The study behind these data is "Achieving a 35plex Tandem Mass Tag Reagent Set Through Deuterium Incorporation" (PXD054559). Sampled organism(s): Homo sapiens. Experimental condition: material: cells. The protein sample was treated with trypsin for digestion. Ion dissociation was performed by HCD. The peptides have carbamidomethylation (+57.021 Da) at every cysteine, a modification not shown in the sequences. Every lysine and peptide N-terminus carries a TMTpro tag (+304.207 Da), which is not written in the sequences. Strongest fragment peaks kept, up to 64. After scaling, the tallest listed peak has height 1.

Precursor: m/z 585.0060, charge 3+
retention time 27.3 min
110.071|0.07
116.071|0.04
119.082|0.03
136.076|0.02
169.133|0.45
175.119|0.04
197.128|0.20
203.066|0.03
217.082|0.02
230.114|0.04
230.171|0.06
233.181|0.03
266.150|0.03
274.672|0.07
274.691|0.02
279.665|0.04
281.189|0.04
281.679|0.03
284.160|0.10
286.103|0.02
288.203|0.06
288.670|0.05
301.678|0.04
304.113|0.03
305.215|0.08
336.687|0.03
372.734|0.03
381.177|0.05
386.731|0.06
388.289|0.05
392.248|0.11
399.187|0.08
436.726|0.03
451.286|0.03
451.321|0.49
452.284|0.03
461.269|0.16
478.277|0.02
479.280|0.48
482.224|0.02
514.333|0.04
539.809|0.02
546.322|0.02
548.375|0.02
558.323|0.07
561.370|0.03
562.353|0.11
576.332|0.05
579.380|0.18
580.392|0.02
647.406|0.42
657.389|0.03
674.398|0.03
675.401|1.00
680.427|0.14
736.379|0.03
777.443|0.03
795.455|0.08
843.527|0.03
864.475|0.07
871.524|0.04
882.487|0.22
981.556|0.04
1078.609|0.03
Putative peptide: SSPVPVSDTQK
Match probability: 99%
Modified residues: only the fixed ones
Calculated monoisotopic mass: 1751.9915 Da
Error: +2.7 ppm
Intensity explained: 82%
Bond coverage: 10 of 10
From protein: Nucleolar protein 8 (NOL8, Q76FK4)
Residues: 267-277
Precursor neutral mass: 1751.996 Da
Stretches of unproven order: none
Peak annotations: 169.133 (PV-CO internal); 197.128 (PV internal); 203.066 (SD internal); 217.082 (DT internal); 230.114 (TQ internal); 266.150 (SPV-H2O internal); 281.679 (y2-NH3++); 284.160 (SPV internal); 286.103 (SDT-H2O internal); 304.113 (SDT internal); 305.215 (cleaved tag); 392.248 (b1); 399.187 (PVSD internal); 451.286 (a2); 451.321 (y1); 461.269 (b2-H2O); 479.280 (b2); 539.809 (y7++); 558.323 (b3-H2O); 561.370 (y2-H2O); 562.353 (y2-NH3); 576.332 (b3); 579.380 (y2); 647.406 (a4); 657.389 (b4-H2O); 675.401 (b4); 680.427 (y3); 777.443 (y4-H2O); 795.455 (y4); 843.527 (a6); 864.475 (y5-H2O); 871.524 (b6); 882.487 (y5); 981.556 (y6); 1078.609 (y7)